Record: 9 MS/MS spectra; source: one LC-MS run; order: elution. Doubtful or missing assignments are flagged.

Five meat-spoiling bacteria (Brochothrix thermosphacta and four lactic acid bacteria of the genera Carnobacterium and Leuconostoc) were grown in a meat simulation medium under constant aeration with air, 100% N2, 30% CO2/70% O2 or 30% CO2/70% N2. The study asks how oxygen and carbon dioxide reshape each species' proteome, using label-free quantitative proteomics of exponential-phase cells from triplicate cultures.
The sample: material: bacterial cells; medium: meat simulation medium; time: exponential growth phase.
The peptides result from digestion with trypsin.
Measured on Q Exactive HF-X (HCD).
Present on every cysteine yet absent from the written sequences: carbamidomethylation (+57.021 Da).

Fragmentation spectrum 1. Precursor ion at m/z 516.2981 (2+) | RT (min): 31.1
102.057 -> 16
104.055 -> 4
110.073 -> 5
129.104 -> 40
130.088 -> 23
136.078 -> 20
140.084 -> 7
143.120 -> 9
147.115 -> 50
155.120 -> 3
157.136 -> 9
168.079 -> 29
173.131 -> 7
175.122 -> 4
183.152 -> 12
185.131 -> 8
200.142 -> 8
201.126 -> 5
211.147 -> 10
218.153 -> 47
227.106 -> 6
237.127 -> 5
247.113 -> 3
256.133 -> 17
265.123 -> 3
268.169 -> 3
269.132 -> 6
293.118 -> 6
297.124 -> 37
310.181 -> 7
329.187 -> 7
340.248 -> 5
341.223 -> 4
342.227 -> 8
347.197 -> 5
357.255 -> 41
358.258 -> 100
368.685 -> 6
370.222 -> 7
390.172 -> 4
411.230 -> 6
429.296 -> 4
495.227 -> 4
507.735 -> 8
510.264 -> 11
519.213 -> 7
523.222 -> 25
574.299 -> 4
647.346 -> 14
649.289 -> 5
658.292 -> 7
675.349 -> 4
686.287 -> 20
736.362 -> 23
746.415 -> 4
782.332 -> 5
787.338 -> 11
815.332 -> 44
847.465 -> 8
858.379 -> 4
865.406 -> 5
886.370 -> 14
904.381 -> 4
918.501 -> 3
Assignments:
mz,ion
147.115,y1
647.346,y7
746.415,y8
847.465,y9
918.501,y10
185.131,b2
129.104,y1-18
130.088,y1-17
268.169,b3-18
157.136,a2
Peptide: IATVGADGTVK
Est. probability: 0.90
Bonds covered: 5 of 10
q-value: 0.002

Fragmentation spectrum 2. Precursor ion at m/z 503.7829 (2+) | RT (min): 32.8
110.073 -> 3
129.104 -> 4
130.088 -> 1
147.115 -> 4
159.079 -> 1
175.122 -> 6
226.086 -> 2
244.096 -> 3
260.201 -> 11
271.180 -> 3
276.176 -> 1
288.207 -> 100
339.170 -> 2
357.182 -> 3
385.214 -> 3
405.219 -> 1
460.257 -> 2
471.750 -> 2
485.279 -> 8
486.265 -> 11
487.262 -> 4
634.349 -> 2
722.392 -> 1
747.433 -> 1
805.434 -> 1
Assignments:
mz,ion
147.115,y1
260.201,y2
634.349,y6
747.433,y7
159.079,b2
129.104,y1-18
130.088,y1-17
Peptide: TGTLTSGELK
Est. probability: 0.90
Bonds covered: 5 of 9
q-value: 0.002

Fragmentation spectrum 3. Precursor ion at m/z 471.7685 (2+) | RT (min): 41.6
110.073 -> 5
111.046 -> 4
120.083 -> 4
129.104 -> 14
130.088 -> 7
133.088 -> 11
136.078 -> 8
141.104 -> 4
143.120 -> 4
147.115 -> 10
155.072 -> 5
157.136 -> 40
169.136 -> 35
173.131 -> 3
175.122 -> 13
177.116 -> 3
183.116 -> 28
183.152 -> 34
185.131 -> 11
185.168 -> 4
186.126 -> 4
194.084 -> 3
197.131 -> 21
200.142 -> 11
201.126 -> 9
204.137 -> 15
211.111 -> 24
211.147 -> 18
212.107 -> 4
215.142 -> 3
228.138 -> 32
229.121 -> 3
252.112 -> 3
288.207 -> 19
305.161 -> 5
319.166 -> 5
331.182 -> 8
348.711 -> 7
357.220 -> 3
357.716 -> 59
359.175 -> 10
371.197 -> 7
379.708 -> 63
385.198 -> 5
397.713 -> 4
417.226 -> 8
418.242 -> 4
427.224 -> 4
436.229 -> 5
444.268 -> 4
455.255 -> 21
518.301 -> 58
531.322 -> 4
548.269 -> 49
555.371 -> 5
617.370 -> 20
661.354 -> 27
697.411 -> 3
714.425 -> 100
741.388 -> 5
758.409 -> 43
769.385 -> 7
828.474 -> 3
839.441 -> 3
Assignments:
mz,ion
175.122,y1
417.226,y3
548.269,y4
661.354,y5
331.182,y5^2
758.409,y6
379.708,y6^2
185.131,b2
741.388,y6-17
371.197,y6-17^2
157.136,a2
Peptide: ALPLMQNR
Est. probability: 0.99
Bonds covered: 5 of 7
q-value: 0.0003

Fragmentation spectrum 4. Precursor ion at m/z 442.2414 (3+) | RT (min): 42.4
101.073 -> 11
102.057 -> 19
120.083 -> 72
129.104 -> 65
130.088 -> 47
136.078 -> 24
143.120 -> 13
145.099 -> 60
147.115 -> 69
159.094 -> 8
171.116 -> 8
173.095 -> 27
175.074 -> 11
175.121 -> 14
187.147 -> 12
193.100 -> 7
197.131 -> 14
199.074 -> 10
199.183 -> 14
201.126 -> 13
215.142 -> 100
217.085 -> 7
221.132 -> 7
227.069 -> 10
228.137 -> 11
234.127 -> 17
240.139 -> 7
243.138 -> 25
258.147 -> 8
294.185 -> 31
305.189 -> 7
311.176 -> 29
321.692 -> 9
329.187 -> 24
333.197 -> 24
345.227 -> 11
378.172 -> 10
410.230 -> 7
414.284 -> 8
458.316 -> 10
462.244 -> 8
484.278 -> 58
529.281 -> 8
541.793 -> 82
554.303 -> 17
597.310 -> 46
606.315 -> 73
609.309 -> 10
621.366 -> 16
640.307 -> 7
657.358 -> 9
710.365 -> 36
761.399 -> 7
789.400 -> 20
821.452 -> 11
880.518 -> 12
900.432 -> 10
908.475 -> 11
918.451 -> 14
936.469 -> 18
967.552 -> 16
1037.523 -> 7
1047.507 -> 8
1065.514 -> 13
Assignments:
mz,ion
147.115,y1
294.185,y2
554.303,y4
880.518,y7
967.552,y8
484.278,y8^2
541.793,y9^2
606.315,y10^2
243.138,b2
129.104,y1-18
130.088,y1-17
597.310,y10-18^2
215.142,a2
143.120,internal GL-28
171.116,internal GL
240.139,internal SGL-18
258.147,internal SGL
102.057,E immonium
120.083,F immonium
136.078,Y immonium
Peptide: LEDSGLRPYFK
Est. probability: 0.99
Bonds covered: 7 of 10
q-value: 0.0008

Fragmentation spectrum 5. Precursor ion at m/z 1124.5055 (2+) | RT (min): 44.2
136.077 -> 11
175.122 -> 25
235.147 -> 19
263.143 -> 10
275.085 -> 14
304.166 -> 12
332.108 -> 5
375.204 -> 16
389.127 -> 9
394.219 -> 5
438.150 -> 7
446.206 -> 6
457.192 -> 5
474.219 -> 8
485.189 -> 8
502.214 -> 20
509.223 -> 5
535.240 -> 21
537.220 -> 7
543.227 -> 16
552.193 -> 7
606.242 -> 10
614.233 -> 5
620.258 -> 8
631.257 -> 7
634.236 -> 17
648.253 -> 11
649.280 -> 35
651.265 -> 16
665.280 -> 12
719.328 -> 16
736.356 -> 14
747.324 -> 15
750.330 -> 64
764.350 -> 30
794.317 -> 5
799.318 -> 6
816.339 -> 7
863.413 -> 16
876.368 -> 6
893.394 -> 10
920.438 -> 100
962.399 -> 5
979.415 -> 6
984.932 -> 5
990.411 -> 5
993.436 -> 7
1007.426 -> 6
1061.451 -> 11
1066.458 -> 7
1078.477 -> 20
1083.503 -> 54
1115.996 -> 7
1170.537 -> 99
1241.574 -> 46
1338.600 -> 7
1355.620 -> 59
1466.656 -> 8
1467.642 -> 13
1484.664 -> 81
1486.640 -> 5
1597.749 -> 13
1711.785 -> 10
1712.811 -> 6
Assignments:
mz,ion
175.122,y1
304.166,y2
375.204,y3
535.240,y4
649.280,y5
750.330,y6
863.413,y7
920.438,y8
1083.503,y9
1170.537,y10
1241.574,y11
1355.620,y12
1484.664,y13
1597.749,y14
1711.785,y15
993.436,y18^2
263.143,b2
537.220,b5
651.265,b6
764.350,b7
893.394,b8
1078.477,b10
1338.600,y12-17
1466.656,y13-18
1467.642,y13-17
984.932,y18-17^2
634.236,b6-17
747.324,b7-17
876.368,b8-17
990.411,b9-17
1061.451,b10-17
235.147,a2
509.223,a5
736.356,a7
1115.996,precursor-17^2
275.085,internal CN
332.108,internal GCN
389.127,internal GGCN
438.150,internal YGGC
136.077,Y immonium
Peptide: VYGGCNIENASYGLTNCAER
Est. probability: 0.99
Bonds covered: 16 of 19
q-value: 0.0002

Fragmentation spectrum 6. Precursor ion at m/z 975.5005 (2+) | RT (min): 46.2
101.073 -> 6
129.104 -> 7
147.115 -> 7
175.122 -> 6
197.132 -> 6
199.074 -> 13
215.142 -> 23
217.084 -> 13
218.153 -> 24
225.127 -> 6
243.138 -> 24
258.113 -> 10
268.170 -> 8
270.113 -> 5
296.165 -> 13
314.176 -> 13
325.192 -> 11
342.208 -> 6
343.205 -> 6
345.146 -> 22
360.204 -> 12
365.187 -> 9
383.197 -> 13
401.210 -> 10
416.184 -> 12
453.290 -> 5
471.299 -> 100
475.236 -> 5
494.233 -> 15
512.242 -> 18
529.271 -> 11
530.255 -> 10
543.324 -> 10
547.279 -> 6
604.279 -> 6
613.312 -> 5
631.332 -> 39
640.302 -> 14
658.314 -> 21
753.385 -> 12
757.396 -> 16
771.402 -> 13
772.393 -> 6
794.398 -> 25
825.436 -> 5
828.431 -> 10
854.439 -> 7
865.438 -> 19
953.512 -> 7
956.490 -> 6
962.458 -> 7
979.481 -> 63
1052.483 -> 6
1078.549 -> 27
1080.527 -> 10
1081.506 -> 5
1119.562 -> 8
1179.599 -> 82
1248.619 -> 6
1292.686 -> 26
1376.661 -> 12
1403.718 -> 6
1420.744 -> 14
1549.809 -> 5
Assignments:
mz,ion
147.115,y1
218.153,y2
471.299,y5
631.332,y6
794.398,y7
865.438,y8
979.481,y9
1078.549,y10
1179.599,y11
1292.686,y12
1420.744,y13
854.439,y16^2
243.138,b2
314.176,b3
401.210,b4
530.255,b5
658.314,b6
771.402,b7
129.104,y1-18
962.458,y9-17
1403.718,y13-17
225.127,b2-18
296.165,b3-18
383.197,b4-18
512.242,b5-18
640.302,b6-18
753.385,b7-18
953.512,b9-18
215.142,a2
199.074,internal SE-18
217.084,internal SE
258.113,internal EQ
325.192,internal PGVA
343.205,internal QIT
345.146,internal SEQ
416.184,internal ASEQ
101.073,Q immonium
Peptide: ELASEQITVNAYCPGVAK
Est. probability: 0.99
Bonds covered: 14 of 17
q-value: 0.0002
Probably co-isolated: IIDAYGAEYQAPNIEER, charge 2, m/z 976.49; its peaks: y1 175.122, b3 342.208, y6 757.396, y7 828.431, y8 956.490, y9 1119.562, y12 1376.661

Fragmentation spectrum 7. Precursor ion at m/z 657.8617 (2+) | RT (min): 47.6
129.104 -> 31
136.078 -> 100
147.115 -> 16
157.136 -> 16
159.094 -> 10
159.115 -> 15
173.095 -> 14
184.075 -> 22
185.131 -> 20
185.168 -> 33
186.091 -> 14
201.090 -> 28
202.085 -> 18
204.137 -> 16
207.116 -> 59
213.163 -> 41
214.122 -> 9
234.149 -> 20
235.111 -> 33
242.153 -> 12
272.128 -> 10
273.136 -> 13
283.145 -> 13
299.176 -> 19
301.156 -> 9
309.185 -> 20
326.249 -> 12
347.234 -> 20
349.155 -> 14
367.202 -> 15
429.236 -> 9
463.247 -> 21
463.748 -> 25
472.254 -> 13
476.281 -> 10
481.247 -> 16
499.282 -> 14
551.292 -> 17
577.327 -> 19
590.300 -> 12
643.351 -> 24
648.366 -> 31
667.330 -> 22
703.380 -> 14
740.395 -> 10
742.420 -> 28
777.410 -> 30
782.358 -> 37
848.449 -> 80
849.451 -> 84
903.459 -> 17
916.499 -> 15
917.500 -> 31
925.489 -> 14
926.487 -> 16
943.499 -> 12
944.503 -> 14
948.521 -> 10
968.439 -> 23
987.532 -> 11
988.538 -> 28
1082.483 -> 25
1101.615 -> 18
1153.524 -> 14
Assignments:
mz,ion
147.115,y1
740.395,y6
903.459,y7
185.131,b2
299.176,b3
129.104,y1-18
157.136,a2
136.078,Y immonium
Peptide: LANLYEYSITK
Est. probability: 0.90
Bonds covered: 5 of 10
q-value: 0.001
Probably co-isolated: YANWDWNYGK, charge 2, m/z 658.80; its peaks: y2 204.137, b2 235.111, b3 349.155, y3 367.202, y4 481.247, y5 667.330, y6 782.358, y7 968.439, y8 1082.483, y9 1153.524

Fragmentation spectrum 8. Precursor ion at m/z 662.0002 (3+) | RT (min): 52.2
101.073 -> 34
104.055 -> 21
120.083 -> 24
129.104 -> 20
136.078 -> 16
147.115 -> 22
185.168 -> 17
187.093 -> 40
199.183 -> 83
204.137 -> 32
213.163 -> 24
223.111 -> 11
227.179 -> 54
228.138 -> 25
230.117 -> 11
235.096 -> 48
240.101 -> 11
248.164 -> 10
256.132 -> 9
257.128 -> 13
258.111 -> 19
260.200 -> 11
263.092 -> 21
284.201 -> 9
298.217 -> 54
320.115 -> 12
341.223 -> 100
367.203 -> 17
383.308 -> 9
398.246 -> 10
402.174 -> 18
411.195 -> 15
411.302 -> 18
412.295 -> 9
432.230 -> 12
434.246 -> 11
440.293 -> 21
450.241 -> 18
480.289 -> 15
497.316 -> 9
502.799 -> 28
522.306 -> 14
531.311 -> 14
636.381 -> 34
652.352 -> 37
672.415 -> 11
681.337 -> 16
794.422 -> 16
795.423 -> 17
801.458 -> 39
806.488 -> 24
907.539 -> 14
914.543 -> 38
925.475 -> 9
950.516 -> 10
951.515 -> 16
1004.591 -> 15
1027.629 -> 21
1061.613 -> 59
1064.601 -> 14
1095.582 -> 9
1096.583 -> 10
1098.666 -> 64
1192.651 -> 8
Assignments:
mz,ion
147.115,y1
248.164,y2
434.246,y3
257.128,b3
240.101,b3-17
402.174,b4-18
101.073,a2
120.083,F immonium
136.078,Y immonium
Peptide: AGQYAVGAFNTNNLEWTK
Est. probability: 0.60

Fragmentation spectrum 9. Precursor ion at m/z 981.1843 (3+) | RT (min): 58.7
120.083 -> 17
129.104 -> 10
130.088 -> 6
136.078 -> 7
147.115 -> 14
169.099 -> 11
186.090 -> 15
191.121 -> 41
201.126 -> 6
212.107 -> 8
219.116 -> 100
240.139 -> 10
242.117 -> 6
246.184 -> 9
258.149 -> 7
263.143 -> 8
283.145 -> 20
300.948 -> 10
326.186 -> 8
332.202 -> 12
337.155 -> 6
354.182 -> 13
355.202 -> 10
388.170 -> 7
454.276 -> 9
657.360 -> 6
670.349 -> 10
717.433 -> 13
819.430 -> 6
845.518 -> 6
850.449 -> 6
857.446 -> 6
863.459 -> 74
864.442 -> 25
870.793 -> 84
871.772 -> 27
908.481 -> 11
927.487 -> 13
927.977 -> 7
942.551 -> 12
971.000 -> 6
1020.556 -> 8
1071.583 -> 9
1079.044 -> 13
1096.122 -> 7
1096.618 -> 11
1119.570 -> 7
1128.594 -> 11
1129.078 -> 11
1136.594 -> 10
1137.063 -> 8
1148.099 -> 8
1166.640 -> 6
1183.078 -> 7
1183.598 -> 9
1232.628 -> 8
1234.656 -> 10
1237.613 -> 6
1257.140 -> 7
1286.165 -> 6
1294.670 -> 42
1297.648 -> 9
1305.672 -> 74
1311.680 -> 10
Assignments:
mz,ion
147.115,y1
246.184,y2
717.433,y7
845.518,y8
1166.640,y11
657.360,y12^2
971.000,y17^2
1079.044,y19^2
1128.594,y20^2
1257.140,y23^2
1305.672,y24^2
908.481,y25^3
219.116,b2
332.202,b3
129.104,y1-18
130.088,y1-17
1119.570,y20-18^2
191.121,a2
240.139,internal GSL-18
242.117,internal PGS
258.149,internal GSL
355.202,internal IPGS
120.083,F immonium
136.078,Y immonium
Peptide: AFIPGSLVTDHFVEDFSAYKGETLAVK
Est. probability: 0.90
Bonds covered: 12 of 26
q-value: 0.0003